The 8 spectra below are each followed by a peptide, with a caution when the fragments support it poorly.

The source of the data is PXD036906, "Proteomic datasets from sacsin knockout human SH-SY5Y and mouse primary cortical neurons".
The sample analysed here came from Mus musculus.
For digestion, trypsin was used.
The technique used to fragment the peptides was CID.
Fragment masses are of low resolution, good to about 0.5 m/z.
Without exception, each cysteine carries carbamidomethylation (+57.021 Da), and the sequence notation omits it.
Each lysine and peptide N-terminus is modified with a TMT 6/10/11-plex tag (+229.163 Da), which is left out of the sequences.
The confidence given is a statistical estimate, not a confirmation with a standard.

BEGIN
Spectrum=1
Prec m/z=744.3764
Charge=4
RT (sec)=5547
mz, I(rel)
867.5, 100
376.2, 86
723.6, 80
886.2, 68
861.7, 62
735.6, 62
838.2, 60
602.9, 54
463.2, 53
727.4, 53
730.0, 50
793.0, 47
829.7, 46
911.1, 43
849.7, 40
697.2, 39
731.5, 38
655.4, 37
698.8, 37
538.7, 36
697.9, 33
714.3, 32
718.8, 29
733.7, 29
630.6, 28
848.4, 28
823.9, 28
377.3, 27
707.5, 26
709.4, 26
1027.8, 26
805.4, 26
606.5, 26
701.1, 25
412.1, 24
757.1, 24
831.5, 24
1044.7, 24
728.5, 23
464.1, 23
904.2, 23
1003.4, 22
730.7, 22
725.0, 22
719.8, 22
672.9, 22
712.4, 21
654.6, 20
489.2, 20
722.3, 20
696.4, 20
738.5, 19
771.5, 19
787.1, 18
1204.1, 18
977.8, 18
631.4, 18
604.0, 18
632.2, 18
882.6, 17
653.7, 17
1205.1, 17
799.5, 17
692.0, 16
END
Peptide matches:
1. SCGDGSPWQPPADLSGLSIEEVSK (confidence 60%)
Peak identities: y1 at 376.2, y1 M+1 at 377.3, y2 at 463.2, b12^2 at 735.6, b13^2 at 793.0, b14^2 at 849.7, y15^2 at 886.2, b17^2 at 977.8, y7-17 at 1003.4

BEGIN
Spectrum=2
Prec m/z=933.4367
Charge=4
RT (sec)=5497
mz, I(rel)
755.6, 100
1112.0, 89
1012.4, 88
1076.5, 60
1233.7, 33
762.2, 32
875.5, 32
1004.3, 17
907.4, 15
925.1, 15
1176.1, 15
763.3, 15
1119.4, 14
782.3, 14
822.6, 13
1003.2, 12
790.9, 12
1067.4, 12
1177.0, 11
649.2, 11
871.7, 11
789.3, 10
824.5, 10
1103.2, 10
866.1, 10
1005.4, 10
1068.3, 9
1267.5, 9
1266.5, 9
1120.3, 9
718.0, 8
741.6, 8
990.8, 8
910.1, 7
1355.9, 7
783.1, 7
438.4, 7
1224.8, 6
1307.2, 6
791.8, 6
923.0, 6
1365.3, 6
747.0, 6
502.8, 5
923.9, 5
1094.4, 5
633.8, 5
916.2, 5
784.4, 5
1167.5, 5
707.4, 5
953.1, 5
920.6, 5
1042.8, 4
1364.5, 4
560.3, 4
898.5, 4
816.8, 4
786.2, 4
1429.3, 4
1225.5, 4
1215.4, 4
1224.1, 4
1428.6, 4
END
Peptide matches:
1. AGAGYILEDFNEAQCNTAYQCLLIADQHCR (confidence 90%)
Peak identities: b5 at 649.2, b6 at 762.2, b6 M+1 at 763.3, y6 at 786.2, b13^2 at 790.9, y13^2 at 824.5, b7 at 875.5, y16-17^2 or y16-18^2 at 1003.2, b8 at 1004.3, b8 M+1 at 1005.4, y8 at 1012.4, y17-17^2 or y17-18^2 at 1067.4, b9 at 1119.4, b9 M+1 at 1120.3, y19^2 at 1176.1, b10 at 1266.5, y10-18 at 1267.5, y22^2 at 1364.5, y23^2 at 1428.6

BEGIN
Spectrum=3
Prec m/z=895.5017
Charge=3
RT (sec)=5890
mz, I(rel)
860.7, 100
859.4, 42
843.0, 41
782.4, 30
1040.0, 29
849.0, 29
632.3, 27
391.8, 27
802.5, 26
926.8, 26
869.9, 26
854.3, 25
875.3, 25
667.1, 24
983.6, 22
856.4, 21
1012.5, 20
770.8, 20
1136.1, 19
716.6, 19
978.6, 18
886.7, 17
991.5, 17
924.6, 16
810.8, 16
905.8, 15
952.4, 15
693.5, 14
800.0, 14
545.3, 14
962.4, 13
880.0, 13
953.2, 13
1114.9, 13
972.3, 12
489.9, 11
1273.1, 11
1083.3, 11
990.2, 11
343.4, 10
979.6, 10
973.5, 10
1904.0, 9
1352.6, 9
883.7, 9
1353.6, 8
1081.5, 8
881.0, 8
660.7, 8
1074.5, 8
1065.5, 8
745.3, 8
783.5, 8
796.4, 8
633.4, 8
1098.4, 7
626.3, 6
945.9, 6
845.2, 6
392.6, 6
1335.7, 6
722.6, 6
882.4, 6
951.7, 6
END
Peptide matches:
1. LPPASTPTSPSSPGLSPVPPPDK (confidence 90%)
Peak identities: b1 or y4^2 at 343.4, y5^2 at 391.8, y7^2 at 489.9, y11^2 at 667.1, b13-18^2 at 716.6, y5 at 782.4, y5 M+1 at 783.5, b6 at 796.4, y14^2 at 802.5, b15^2 at 810.8, b16-18^2 at 845.2, b16^2 at 854.3, b18^2 at 952.4, y7 at 978.6, y7 M+1 at 979.6, b19-18^2 at 991.5, b20-18^2 at 1040.0, y20^2 at 1074.5, b9 at 1081.5, b12 at 1352.6, b12 M+1 at 1353.6

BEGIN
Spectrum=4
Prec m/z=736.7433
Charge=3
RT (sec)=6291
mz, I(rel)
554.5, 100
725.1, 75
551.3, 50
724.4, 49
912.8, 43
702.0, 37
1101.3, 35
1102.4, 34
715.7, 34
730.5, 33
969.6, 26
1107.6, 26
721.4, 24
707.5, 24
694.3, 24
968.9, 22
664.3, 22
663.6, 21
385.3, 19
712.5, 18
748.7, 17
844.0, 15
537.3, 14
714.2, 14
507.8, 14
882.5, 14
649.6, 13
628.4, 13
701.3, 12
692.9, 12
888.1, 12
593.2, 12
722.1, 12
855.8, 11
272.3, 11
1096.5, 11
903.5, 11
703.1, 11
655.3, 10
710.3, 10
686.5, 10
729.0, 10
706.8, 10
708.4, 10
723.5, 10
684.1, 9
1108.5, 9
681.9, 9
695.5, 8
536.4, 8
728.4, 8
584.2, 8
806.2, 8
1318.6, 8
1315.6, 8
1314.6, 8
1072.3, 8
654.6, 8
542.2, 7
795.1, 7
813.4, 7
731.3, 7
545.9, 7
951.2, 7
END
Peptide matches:
1. DGTGLGLGGGSPGASTPVLLPR (confidence 90%)
Peak identities: y2 at 272.3, y3 at 385.3, b11^2 at 551.3, y11^2 at 554.5, b13^2 at 628.4, b14^2 at 664.3, y6 at 694.3, y6 M+1 at 695.5, b15^2 at 707.5, b6-18 at 712.5, b6 at 730.5, b6 M+1 at 731.3, y8 at 882.5, b19^2 at 912.8, y11 at 1107.6, y11 M+1 at 1108.5

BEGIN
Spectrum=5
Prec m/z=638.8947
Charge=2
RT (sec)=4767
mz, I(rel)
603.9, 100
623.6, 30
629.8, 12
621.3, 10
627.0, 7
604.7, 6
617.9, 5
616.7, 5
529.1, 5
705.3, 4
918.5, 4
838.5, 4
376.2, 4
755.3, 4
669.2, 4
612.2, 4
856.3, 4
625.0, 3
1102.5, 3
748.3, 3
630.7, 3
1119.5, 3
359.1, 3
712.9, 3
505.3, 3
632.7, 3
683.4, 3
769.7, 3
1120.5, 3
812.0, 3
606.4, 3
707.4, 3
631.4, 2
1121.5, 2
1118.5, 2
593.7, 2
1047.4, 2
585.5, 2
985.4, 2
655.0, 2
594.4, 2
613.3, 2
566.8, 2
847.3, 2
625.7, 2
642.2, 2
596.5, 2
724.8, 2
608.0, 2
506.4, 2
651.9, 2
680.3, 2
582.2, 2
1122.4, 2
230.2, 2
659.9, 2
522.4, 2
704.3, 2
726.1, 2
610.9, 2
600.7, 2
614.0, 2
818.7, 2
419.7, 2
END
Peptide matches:
1. EAVLLTFVR (confidence 90%)
Peak identities: b1 at 359.1, b3 at 529.1, prec-18^2 at 629.8, b4 at 642.2, y6 at 748.3, b5 at 755.3, y7 at 847.3, b6 at 856.3, y8 at 918.5, b7-18 at 985.4, b8 at 1102.5

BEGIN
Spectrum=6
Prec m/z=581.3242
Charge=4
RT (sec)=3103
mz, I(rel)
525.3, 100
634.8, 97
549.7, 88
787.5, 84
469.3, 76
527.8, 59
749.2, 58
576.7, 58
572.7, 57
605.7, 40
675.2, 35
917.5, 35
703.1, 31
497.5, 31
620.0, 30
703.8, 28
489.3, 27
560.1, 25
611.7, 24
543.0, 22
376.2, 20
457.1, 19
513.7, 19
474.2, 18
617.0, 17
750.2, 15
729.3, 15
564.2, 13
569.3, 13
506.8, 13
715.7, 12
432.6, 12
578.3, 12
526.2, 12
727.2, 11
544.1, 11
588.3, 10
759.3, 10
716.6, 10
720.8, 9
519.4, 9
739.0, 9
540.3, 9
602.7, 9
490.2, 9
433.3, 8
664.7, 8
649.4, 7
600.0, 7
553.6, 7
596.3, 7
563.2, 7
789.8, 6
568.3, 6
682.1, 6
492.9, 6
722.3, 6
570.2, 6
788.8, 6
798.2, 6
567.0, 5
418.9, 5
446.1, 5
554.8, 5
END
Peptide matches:
1. VQYEPAHLAPLREDSVLR (confidence 99%)
Peak identities: b2 at 457.1, y12^3 at 469.3, y4 at 474.2, y14^3 at 525.3, b7^2 at 527.8, y9^2 at 543.0, prec-18^4 at 576.7, y10^2 at 578.3, b9^2 or b3 at 620.0, y11^2 at 634.8, y12^2 at 703.1, y13^2 at 739.0, b4 at 749.2, b4 M+1 at 750.2, y14^2 at 787.5, b6 at 917.5

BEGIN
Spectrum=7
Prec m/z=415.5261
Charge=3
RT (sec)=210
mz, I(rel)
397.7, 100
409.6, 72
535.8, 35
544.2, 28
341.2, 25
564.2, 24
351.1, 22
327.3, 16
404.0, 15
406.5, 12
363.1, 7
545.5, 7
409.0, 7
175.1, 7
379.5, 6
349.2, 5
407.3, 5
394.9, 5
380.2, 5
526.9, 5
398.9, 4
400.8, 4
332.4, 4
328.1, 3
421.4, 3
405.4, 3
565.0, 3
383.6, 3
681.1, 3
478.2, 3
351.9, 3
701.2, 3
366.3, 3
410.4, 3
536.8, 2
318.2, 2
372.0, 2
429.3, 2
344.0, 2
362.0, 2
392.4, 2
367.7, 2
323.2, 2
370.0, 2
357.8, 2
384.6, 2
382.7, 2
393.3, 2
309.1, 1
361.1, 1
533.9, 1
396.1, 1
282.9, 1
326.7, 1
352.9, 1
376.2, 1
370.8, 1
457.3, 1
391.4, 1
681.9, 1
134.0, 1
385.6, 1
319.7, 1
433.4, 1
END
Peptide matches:
1. QADHCNDR (confidence 99%)
Peak identities: y1 at 175.1, b4^2 at 341.2, y5^2 at 351.1, y3 at 404.0, prec-18^3 at 409.6, b2 at 429.3, b6^2 at 478.2, b7^2 at 535.8, b3 at 544.2, y4 at 564.2, y4 M+1 at 565.0, y5 at 701.2

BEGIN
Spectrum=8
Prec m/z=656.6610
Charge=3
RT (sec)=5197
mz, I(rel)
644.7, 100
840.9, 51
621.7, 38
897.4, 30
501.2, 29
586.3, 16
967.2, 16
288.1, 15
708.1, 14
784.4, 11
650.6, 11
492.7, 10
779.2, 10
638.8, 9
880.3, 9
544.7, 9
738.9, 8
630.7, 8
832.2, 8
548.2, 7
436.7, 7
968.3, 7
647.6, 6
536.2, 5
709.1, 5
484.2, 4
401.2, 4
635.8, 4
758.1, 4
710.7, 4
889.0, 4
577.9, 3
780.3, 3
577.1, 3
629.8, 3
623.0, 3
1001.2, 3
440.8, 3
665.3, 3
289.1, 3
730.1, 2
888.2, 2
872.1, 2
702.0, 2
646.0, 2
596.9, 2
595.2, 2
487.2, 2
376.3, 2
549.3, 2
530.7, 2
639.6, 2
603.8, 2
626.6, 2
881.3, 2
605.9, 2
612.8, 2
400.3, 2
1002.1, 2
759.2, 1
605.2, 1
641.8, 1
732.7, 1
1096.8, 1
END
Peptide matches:
1. AVDENNESTACFLIR (confidence 99%)
Peak identities: y2 at 288.1, y3 at 401.2, y7^2 at 440.8, y8^2 at 484.2, b7-18^2 or b7-17^2 at 492.7, b7^2 at 501.2, b8^2 at 544.7, y4 at 548.2, y4 M+1 at 549.3, b9-18^2 at 586.3, b10-18^2 at 621.7, b10^2 at 630.7, prec-18^3 at 650.6, y5 at 708.1, y5 M+1 at 709.1, b11^2 at 710.7, b5 at 758.1, b5 M+1 at 759.2, y6 at 779.2, y6 M+1 at 780.3, b12^2 at 784.4, b13^2 at 840.9, b6 at 872.1, y7 at 880.3, y7 M+1 at 881.3, b14^2 at 897.4, y8 at 967.2, y8 M+1 at 968.3, b7 at 1001.2, b7 M+1 at 1002.1